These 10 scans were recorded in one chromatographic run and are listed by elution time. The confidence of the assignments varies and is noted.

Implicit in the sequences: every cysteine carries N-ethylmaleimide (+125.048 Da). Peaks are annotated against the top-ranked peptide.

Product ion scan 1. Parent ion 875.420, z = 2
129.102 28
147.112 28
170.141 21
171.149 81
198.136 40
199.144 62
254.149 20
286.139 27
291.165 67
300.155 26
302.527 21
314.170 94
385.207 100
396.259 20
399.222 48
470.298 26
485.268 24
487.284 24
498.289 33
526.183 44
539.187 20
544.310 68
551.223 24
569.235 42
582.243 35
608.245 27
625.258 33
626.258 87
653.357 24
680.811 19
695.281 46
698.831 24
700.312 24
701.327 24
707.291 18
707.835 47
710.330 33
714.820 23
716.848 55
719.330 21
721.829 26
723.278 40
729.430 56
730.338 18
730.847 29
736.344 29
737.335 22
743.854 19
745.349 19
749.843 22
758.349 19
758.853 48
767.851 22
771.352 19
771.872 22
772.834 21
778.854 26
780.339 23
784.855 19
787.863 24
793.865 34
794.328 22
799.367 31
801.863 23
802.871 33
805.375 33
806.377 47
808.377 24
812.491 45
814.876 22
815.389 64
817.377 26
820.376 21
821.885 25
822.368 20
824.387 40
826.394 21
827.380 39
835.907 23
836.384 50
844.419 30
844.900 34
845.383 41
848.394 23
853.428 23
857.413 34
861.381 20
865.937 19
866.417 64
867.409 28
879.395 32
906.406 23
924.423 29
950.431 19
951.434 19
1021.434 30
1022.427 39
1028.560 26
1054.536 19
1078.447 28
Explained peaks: no assignments
Proposed peptides: not identified

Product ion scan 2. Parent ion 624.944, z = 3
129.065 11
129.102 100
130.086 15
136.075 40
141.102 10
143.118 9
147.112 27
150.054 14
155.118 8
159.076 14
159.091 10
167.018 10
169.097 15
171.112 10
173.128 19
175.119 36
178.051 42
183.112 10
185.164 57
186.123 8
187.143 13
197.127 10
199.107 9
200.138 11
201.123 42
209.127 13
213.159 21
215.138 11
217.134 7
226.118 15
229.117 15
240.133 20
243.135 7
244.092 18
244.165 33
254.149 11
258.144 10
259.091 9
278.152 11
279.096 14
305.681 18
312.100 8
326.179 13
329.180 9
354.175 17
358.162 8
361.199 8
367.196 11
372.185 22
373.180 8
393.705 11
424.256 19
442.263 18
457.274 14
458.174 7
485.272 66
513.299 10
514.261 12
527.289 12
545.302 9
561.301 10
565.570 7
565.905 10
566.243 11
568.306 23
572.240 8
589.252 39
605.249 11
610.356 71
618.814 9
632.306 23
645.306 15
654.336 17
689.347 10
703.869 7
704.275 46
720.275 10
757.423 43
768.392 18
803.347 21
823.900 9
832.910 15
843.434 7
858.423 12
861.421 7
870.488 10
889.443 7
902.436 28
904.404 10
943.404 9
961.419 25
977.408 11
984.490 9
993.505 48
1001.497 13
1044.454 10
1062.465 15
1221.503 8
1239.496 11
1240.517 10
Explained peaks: no assignments
Proposed peptides: unassigned

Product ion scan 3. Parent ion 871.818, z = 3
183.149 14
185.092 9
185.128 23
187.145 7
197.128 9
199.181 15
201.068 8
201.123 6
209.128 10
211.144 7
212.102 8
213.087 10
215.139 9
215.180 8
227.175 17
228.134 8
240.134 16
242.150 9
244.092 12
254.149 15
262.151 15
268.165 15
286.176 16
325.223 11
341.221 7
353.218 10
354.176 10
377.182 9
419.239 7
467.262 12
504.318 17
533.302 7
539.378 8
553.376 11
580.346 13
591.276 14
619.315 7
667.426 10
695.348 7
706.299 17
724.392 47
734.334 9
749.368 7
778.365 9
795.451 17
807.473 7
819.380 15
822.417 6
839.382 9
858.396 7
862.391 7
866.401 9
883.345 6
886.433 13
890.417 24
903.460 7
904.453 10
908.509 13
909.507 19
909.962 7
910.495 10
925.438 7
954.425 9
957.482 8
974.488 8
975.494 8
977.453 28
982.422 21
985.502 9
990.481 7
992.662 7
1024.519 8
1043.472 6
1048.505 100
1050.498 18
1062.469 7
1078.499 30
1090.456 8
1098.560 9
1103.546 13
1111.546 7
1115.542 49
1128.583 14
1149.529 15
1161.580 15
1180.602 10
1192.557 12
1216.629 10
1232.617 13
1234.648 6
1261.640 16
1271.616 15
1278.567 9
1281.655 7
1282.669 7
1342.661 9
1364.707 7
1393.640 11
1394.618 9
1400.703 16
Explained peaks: y5+ = 591.28; y6+ = 706.30; y7+ = 819.38; y8+ = 890.42; y9+ = 977.45; y10+ = 1078.50; y11+ = 1149.53; y12+ = 1278.57; b2+ = 185.13; b9+ = 992.66; b10++ = 553.38; b12++ = 667.43
Proposed peptides:
#1 ALIKRPTVLILDEATSALDAESER as its M+2 isotope | 0.90
Modified residues: none; Molecular formula: C113H195N31O39; Theoretical neutral mass: 2610.4228 Da; From protein: Mitochondrial potassium channel ATP-binding subunit (Abcb8, Q5RKI8); Order not shown by the fragments: A1-L2, I3-L9, L11-D12, A20-R24

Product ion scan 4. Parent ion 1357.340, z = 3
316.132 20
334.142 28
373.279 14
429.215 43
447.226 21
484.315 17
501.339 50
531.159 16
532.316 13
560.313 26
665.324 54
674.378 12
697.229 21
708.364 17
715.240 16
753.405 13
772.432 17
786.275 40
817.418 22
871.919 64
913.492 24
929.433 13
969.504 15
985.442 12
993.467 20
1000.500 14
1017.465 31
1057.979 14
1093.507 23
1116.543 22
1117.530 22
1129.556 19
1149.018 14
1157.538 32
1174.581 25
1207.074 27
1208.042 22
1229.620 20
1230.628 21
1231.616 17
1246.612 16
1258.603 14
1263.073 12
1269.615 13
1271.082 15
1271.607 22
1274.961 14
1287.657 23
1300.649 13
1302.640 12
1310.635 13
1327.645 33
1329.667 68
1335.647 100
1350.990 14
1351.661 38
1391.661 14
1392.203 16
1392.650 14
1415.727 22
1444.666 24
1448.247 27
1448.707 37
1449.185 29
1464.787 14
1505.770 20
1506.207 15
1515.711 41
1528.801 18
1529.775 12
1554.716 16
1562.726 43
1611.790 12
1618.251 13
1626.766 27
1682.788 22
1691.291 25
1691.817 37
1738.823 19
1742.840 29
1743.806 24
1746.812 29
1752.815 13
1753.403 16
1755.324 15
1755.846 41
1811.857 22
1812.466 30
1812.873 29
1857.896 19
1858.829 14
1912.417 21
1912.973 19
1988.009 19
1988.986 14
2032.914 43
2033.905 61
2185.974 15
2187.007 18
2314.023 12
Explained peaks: y3+ = 373.28; y4+ = 501.34; y8+ = 1129.56; y9+ = 1258.60; y10+ = 1329.67; y10++ = 665.32; y11+ = 1444.67; y12+ = 1515.71; y14+ = 1742.84; y14++ = 871.92; y15+ = 1857.90; y15++ = 929.43; y16++ = 993.47; y17++ = 1057.98; y18+ = 2185.97; y18++ = 1093.51; y19+ = 2314.02; y19++ = 1157.54; y20++ = 1207.07; y21++ = 1271.08; y22++ = 1327.65; y23++ = 1391.66; y26++ = 1562.73; y27++ = 1626.77; y28++ = 1691.29; y29++ = 1755.32; y30++ = 1811.86; y32+++ = 1274.96; b3+ = 334.14; b4+ = 447.23; b5+ = 560.31; b7+ = 817.42; b10+ = 1174.58; b11+ = 1287.66; b12+ = 1415.73; b12++ = 708.36; b13+ = 1528.80; y4-NH3+ = 484.32; y13-NH3+ = 1611.79; y19-NH3++ = 1149.02; y27-NH3++ = 1618.25; y28-NH3++ = 1682.79; y29-NH3++ = 1746.81; b3-H2O+ = 316.13; b4-H2O+ = 429.22; b17-NH3++ = 969.50; a5+ = 532.32; prec-H2O+++ = 1350.99
Proposed peptides:
#1 M[Oxidation]VSLLQEKNDLQLQVQAEQDNLADAEERCDQLIK as its M+1 isotope | 0.95
Modified residues: oxidation on M1; Molecular formula: C170H282N48O63S2; Theoretical neutral mass: 4067.9780 Da; Order not shown by the fragments: M1-V2, N9-D10, N21-L22, E27-D30, L32-K34

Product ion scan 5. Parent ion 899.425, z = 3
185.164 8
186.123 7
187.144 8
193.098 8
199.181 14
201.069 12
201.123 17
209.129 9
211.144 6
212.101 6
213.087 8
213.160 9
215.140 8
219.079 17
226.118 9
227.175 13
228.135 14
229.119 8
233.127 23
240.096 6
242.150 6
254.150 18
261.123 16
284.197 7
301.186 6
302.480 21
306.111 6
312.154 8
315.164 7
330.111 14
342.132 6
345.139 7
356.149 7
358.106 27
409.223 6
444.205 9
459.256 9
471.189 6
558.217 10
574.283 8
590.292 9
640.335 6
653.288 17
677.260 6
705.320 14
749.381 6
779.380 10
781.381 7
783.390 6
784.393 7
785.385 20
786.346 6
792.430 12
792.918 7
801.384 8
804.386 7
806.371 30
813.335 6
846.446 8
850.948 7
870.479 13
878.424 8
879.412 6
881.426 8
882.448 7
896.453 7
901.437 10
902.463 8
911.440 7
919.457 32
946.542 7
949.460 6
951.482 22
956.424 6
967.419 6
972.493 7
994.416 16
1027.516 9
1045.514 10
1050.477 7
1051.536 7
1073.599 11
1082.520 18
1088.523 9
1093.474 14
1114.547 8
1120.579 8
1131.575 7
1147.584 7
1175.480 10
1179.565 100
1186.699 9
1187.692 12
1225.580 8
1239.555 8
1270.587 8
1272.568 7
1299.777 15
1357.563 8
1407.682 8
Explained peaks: y3+ = 301.19; y5+ = 459.26; y6+ = 574.28; y7+ = 705.32; y8+ = 806.37; y9+ = 919.46; y10+ = 1082.52; y11+ = 1179.57; y11++ = 590.29; y13+ = 1407.68; b2+ = 358.11; b3+ = 471.19; b4+ = 558.22; b10+ = 1175.48; y9-H2O+ = 901.44; y23-NH3++ = 1225.58; b7-H2O+ = 813.34; a1+ = 201.07; a2+ = 330.11; SVQ internal = 315.16; QTD internal = 345.14; VQTD internal = 444.21
Proposed peptides:
#1 CELSSSVQTDIN[Deamidated]LPYLTMDASGPK as its M+1 isotope | 0.70
#2 CELSSSVQTDINLPYLTMDASGPK as its M+2 isotope | 0.20

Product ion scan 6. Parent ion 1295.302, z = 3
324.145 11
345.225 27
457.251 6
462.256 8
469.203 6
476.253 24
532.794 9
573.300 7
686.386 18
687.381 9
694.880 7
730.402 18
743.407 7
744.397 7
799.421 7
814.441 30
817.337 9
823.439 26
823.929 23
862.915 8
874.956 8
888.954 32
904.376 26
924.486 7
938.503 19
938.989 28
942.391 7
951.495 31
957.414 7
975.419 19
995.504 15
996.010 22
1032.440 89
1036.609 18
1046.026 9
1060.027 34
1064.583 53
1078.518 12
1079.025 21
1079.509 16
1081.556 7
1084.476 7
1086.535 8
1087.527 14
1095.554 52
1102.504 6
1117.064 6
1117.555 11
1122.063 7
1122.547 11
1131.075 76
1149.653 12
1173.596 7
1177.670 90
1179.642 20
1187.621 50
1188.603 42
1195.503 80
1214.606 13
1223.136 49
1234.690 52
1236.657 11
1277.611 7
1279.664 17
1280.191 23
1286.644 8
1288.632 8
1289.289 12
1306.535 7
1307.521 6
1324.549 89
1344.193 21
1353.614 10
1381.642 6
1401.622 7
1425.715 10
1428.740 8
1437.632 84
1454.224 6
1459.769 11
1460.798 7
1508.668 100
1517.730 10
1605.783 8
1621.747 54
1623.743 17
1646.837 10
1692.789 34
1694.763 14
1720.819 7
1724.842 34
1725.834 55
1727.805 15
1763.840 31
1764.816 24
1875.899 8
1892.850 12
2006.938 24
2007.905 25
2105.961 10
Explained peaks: y3+ = 345.23; y6+ = 817.34; y7+ = 904.38; y8+ = 975.42; y9+ = 1032.44; y10+ = 1195.50; y11+ = 1324.55; y12+ = 1437.63; y13+ = 1508.67; y14+ = 1621.75; y15+ = 1692.79; y16+ = 1763.84; y17+ = 1892.85; y18+ = 2006.94; y19+ = 2105.96; b5+ = 573.30; b6+ = 686.39; b7+ = 743.41; b8+ = 814.44; b9+ = 951.50; b9++ = 476.25; b10+ = 1064.58; b10++ = 532.79; b11+ = 1177.67; b12+ = 1234.69; b14++ = 694.88; b15++ = 730.40; b17++ = 823.44; b18++ = 888.95; b19++ = 938.50; b20++ = 995.50; b21++ = 1060.03; b22++ = 1095.55; b23++ = 1131.08; b24++ = 1187.62; b25++ = 1223.14; b26++ = 1279.66; b27++ = 1344.19; b28++ = 1425.72; b29++ = 1454.22; y8-H2O+ = 957.41; y11-H2O+ = 1306.54; y11-NH3+ = 1307.52; b22-H2O++ = 1086.54; b23-H2O++ = 1122.06; b23-NH3++ = 1122.55; b25-NH3++ = 1214.61; prec-H2O+++ = 1288.63; b20++ isotope = 996.01
Proposed peptides:
#1 STDRILGAHILGPGAGEMVNEAALALEYGASCEDVAR as its M+2 isotope | 0.99
Modified residues: only the fixed ones; Molecular formula: C165H265N47O57S2; Theoretical neutral mass: 3880.8724 Da; From protein: Dihydrolipoyl dehydrogenase, mitochondrial (Dld, Q6P6R2); Order not shown by the fragments: S1-I5, P13-G14, G16-E17, C32-D34, V35-R37

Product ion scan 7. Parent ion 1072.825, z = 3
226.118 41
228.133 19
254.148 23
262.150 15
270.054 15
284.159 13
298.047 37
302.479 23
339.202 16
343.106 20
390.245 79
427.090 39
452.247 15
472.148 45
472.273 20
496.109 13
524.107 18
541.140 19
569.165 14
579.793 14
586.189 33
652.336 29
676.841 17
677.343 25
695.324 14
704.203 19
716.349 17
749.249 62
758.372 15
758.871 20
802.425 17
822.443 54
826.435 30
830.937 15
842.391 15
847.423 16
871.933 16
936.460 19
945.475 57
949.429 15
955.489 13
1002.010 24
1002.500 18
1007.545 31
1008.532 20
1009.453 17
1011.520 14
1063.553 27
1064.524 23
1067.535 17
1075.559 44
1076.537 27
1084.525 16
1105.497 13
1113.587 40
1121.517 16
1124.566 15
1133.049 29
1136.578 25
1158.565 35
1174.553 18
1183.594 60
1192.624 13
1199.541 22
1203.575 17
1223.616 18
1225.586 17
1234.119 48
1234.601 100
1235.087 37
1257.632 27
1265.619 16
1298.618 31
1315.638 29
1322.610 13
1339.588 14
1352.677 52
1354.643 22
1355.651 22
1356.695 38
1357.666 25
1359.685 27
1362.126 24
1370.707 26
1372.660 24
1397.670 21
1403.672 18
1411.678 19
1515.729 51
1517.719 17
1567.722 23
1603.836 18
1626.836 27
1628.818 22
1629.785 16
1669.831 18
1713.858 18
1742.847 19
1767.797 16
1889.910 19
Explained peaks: y3+ = 390.25; y5+ = 652.34; y7+ = 822.44; y9+ = 1007.55; y12+ = 1352.68; y12++ = 676.84; y13+ = 1515.73; y13++ = 758.37; y14+ = 1628.82; y15+ = 1742.85; y15++ = 871.93; y16+ = 1889.91; y16++ = 945.48; y17++ = 1002.01; y18++ = 1075.56; y19++ = 1133.05; y20++ = 1183.59; y21++ = 1234.12; y22++ = 1315.64; y23++ = 1372.66; b2+ = 343.11; b3+ = 472.15; b4+ = 586.19; b5+ = 749.25; y16-H2O++ = 936.46; y21-NH3++ = 1225.59; b4-NH3+ = 569.17; y12++ isotope = 677.34; y13++ isotope = 758.87
Proposed peptides:
#1 CNENYTTDFIFNLYSEEGKGIFDSRK as its M+1 isotope | 0.99
Modified residues: only the fixed ones; Molecular formula: C143H207N35O48S; Theoretical neutral mass: 3214.4553 Da; From protein: ATP-dependent 6-phosphofructokinase, muscle type (Pfkm, P47858); Order not shown by the fragments: C1-N2, S15-E17, G18-K19, G20-I21, F22-D23, S24-K26

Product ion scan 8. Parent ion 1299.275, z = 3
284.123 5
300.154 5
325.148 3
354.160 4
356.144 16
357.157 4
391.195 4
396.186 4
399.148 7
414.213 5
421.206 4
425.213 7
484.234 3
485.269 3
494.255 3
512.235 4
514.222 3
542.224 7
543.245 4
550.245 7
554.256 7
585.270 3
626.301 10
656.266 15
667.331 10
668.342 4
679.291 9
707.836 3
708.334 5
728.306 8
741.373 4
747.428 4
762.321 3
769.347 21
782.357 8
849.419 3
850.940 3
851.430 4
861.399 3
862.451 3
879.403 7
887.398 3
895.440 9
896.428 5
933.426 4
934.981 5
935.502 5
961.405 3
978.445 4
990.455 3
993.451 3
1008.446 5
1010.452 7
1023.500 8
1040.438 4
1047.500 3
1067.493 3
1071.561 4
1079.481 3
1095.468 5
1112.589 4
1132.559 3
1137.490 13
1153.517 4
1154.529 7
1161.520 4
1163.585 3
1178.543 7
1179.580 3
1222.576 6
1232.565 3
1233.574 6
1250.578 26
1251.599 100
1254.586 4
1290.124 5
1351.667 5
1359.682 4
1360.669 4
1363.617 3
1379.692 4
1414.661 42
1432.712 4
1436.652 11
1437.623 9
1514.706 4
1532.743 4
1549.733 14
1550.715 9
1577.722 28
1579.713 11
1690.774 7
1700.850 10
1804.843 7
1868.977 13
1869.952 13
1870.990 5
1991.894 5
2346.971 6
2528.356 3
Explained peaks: y3+ = 425.21; y4+ = 554.26; y5+ = 667.33; y6+ = 782.36; y7+ = 895.44; y8+ = 1023.50; y9+ = 1154.53; y10+ = 1251.60; y10++ = 626.30; y11+ = 1414.66; y11++ = 707.84; y12+ = 1577.72; y13+ = 1690.77; y14+ = 1804.84; b3+ = 300.15; b5+ = 494.26; b9+ = 978.45; b10+ = 1079.48; b11+ = 1178.54; b13+ = 1436.65; b14+ = 1549.73; y10-H2O+ = 1233.57; y24-H2O++ = 1514.71; y25-NH3++ = 1579.71; PEE internal = 356.14; PMQ internal = 357.16; NLY internal = 391.20; WNL internal = 414.21; PPPE internal = 421.21; PEEW internal = 542.22; PPPEE internal = 550.25; PMQLD internal = 585.27; PEEWN internal = 656.27; PPPEEE internal = 679.29; PEEWNL internal = 769.35; y11++ isotope = 708.33
Proposed peptides:
#1 ADLPPPEEETVEEIPEEWNLYYPMQLDLEYSR as its M+1 isotope | 0.98
Modified residues: none; Molecular formula: C176H256N38O60S; Theoretical neutral mass: 3893.7870 Da; From protein: Evolutionarily conserved signaling intermediate in Toll pathway, mitochondrial (Ecsit, Q5XIC2); Order not shown by the fragments: A1-L3, P6-E9, P15-W18, Y30-R32

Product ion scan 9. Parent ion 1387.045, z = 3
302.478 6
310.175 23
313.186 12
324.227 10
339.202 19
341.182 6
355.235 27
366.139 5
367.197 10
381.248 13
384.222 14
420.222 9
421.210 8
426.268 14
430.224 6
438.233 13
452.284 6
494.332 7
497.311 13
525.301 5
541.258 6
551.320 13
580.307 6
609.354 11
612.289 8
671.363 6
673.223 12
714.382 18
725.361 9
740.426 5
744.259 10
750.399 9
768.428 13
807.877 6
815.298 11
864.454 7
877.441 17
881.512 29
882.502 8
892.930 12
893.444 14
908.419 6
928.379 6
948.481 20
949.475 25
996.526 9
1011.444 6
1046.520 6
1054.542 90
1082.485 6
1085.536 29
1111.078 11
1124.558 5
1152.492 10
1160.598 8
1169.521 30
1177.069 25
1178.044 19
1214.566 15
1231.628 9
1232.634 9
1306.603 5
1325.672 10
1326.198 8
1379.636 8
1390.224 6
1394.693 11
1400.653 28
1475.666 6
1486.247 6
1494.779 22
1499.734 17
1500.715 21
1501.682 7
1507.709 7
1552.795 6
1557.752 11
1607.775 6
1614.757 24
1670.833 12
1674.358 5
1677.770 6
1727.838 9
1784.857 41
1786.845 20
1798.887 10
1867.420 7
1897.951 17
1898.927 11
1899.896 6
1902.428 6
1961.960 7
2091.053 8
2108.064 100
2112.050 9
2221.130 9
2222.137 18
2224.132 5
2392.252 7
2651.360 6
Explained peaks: y2+ = 310.18; y3+ = 438.23; y4+ = 551.32; y5+ = 714.38; y6+ = 877.44; y7+ = 948.48; y8+ = 1085.54; y9+ = 1214.57; y10+ = 1400.65; y11+ = 1499.73; y12+ = 1614.76; y12++ = 807.88; y13+ = 1727.84; y14+ = 1784.86; y14++ = 892.93; y15+ = 1897.95; y15++ = 949.48; y17+ = 2108.06; y17++ = 1054.54; y18+ = 2221.13; y18++ = 1111.08; y26++ = 1494.78; b3+ = 355.24; b4+ = 426.27; b5+ = 497.31; b6+ = 725.36; b10+ = 1169.52; b12+ = 1379.64; b13+ = 1507.71; y3-H2O+ = 420.22; y3-NH3+ = 421.21; y17-NH3+ = 2091.05; b8-H2O+ = 908.42; b10-NH3+ = 1152.49; QIA internal = 313.19; LIP internal = 324.23; PLQ internal = 339.20; GLIP internal = 381.25; QIAA internal = 384.22; PLLGI internal = 494.33; PLLGID internal = 609.35; y18+ isotope = 2222.14
Proposed peptides:
#1 LQIAACSNQDPLQGTTGLIPLLGIDVWEHAYYLQYK as its M+2 isotope | 0.90
#2 LQIAACSNQDPLQ[Deamidated]GTTGLIPLLGIDVWEHAYYLQYK as its M+1 isotope | 0.10
Modified residues: only the fixed ones; Molecular formula: C191H290N46O56S; Theoretical neutral mass: 4156.0980 Da; From protein: Superoxide dismutase [Mn], mitochondrial (Sod2, P07895); Order not shown by the fragments: L1-I3, S7-D10, P11-L12, G14-L18, P20-L21, Y35-K36

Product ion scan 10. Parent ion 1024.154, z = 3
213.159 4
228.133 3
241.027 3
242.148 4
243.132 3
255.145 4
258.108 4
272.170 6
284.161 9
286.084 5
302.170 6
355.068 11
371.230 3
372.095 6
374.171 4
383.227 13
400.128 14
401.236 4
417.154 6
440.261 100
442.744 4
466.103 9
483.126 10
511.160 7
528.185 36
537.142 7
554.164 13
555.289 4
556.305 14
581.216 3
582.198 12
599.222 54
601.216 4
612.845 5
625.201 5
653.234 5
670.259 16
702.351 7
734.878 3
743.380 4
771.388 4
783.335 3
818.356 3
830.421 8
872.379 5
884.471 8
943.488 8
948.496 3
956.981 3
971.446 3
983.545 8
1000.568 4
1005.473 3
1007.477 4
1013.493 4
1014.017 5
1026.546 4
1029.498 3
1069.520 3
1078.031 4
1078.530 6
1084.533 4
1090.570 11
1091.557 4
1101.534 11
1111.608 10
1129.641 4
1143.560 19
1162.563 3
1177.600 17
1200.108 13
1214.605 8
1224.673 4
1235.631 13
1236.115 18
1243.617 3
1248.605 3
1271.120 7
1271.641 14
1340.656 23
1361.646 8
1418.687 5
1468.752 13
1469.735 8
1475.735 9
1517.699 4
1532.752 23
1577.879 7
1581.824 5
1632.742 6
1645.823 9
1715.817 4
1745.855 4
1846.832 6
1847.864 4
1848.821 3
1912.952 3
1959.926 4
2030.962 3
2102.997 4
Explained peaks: y2+ = 272.17; y4+ = 440.26; y5+ = 555.29; y6+ = 702.35; y7+ = 830.42; y8+ = 943.49; y9+ = 1090.57; y10+ = 1177.60; y11+ = 1340.66; y12+ = 1468.75; y12++ = 734.88; y13+ = 1581.82; y16+ = 1912.95; y16++ = 956.98; y18++ = 1078.03; y19++ = 1143.56; y20++ = 1200.11; y21++ = 1235.63; y22++ = 1271.12; b2+ = 286.08; b3+ = 400.13; b4+ = 528.19; b5+ = 599.22; b6+ = 670.26; b7+ = 783.34; y2-NH3+ = 255.15; y18-NH3++ = 1069.52; b4-NH3+ = 511.16; b5-H2O+ = 581.22; b5-NH3+ = 582.20; b6-NH3+ = 653.23; b21-H2O++ = 1248.61; LQ internal = 242.15; EL internal = 243.13; IME internal = 374.17; y18++ isotope = 1078.53
Proposed peptides:
#1 CGNQAAIMELDDTLKYSFLQFDPAPR as its M+2 isotope | 0.99
Modified residues: only the fixed ones; Molecular formula: C136H206N34O43S2; Theoretical neutral mass: 3067.4419 Da; Order not shown by the fragments: C1-G2, E9-L10, D11-T13, P23-A24, P25-R26

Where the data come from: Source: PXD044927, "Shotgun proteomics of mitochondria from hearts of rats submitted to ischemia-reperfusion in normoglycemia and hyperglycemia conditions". The sample material stems from Rattus norvegicus. Study of how hyperglycemia affects heart sensitivity to ischemia-reperfusion. Isolated rat hearts were perfused ex vivo with normoglycemic or hyperglycemic Krebs-Henseleit buffer and submitted to ischemia-reperfusion, and cardiac mitochondria were analysed by label-free shotgun proteomics. Recorded for this sample: material: cardiac mitochondria; treatment: ex vivo ischemia-reperfusion; medium: hyperglycemic Krebs-Henseleit buffer. The sample was digested using trypsin. Mass spectrometer used: Q Exactive HF.